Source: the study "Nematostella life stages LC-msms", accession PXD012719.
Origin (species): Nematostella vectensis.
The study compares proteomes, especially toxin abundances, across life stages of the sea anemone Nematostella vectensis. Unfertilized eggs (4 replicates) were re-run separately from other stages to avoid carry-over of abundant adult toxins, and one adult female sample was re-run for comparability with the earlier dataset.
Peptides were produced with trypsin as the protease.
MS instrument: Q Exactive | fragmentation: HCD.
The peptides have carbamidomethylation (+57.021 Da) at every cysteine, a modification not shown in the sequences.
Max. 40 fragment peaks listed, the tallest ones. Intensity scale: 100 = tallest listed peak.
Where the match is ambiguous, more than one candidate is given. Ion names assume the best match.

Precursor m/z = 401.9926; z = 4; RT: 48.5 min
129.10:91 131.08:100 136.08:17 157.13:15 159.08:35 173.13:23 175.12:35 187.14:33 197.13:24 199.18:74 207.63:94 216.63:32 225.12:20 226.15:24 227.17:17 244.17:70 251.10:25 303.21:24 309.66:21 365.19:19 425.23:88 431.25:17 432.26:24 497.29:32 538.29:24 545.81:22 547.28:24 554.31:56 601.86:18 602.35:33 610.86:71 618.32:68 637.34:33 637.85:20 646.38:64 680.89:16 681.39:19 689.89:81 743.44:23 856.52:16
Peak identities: y2 = 244.17, y6 = 743.44, y7 = 856.52, y8++ = 497.29, y9++ = 554.31, y10++ = 610.86, y11++ = 646.38, y11+++ = 431.25, y12++ = 689.89, b2 = 227.17, y1-H2O = 129.10, y2-H2O = 226.15, y9-NH3++ = 545.81, y10-H2O++ = 601.86, y10-NH3++ = 602.35, y12-H2O++ = 680.89, a2 = 199.18, internal SA-CO = 131.08, internal SA = 159.08, internal INH = 365.19, y12-H2O++ 13C = 681.39
Match: ILSAINHLKENKPK, confident, 99%
Modifications: none
Formula: C72H125N21O20
Monoisotopic mass: 1603.9410 Da
Mass error: +0.2 ppm
Bonds covered: 8 of 13
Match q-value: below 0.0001
Protein: Uncharacterized protein (NEMVEDRAFT_v1g245153, A7SGM0)
Position in protein: 136-149
Precursor neutral mass: 1603.941 Da